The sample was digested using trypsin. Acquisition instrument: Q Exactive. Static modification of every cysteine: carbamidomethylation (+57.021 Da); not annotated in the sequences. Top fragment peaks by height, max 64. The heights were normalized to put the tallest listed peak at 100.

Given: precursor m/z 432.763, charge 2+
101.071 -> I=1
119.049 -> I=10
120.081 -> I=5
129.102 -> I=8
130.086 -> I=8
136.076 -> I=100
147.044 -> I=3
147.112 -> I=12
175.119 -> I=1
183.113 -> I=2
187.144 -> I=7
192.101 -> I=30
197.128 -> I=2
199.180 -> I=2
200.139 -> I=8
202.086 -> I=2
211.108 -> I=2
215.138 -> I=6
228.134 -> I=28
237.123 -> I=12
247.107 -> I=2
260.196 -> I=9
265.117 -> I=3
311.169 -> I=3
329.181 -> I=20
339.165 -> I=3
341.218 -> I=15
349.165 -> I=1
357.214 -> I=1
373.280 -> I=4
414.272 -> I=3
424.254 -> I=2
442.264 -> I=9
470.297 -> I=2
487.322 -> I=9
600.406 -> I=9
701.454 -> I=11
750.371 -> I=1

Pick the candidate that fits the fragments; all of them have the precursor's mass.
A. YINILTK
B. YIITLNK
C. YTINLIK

C: YTINLIK.

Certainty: high, 99%
Peaks accounted for: 129.102 [y1-H2O] | 130.086 [y1-NH3] | 136.076 [Imm-Y] | 147.112 [y1] | 187.144 [int(TI-CO)] | 197.128 [int(TI-H2O)] | 200.139 [int(IN-CO)] | 215.138 [int(TI)] | 228.134 [int(IN)] | 237.123 [a2] | 247.107 [b2-H2O] | 260.196 [y2] | 265.117 [b2] | 311.169 [int(TIN-H2O)] | 329.181 [int(TIN)] | 341.218 [int(INL)] | 373.280 [y3] | 442.264 [int(TINL)] | 470.297 [y4-NH3] | 487.322 [y4] | 600.406 [y5] | 701.454 [y6]